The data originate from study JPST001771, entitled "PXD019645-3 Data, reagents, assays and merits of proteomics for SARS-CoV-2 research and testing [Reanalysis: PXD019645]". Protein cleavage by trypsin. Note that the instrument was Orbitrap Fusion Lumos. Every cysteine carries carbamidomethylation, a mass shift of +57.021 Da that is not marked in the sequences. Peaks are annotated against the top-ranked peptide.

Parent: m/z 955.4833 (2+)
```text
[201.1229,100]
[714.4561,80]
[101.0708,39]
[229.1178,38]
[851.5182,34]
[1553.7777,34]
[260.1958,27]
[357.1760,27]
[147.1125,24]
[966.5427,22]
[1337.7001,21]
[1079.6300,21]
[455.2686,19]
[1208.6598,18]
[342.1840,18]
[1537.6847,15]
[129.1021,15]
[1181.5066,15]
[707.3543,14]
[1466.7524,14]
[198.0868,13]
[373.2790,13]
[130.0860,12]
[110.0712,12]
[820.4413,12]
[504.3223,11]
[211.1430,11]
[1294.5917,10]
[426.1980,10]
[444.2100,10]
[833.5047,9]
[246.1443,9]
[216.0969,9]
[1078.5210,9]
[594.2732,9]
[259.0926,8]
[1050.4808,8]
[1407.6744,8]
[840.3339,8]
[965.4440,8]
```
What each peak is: 147.1125 = y1 +K, 260.1958 = y2 +L, 373.2790 = y3 +I, 504.3223 = y4 +M, 714.4561 = y6 +PL, 851.5182 = y7 +H, 966.5427 = y8 +D, 1079.6300 = y9 +I, 1208.6598 = y10 +E, 1337.7001 = y11 +E, 1466.7524 = y12 +E, 1553.7777 = y13 +S, 229.1178 = b2 +DL, 357.1760 = b3 +Q, 444.2100 = b4 +S, 1537.6847 = b13, 129.1021 = y1-H2O, 130.0860 = y1-NH3, 426.1980 = b4-H2O, 201.1229 = a2, 198.0868 = int(QS-H2O), 211.1430 = int(PL), 216.0969 = int(QS), 259.0926 = int(EE), 342.1840 = int(PLM), 455.2686 = int(PLMI), 101.0708 = imm(Q), 110.0712 = imm(H)
Rank 1: DLQSEEEIDHPLMILK 0.99
PTMs: none
Chemical formula: C83H136N20O29S
Precursor error: +0.9 ppm
Explained intensity: 85%
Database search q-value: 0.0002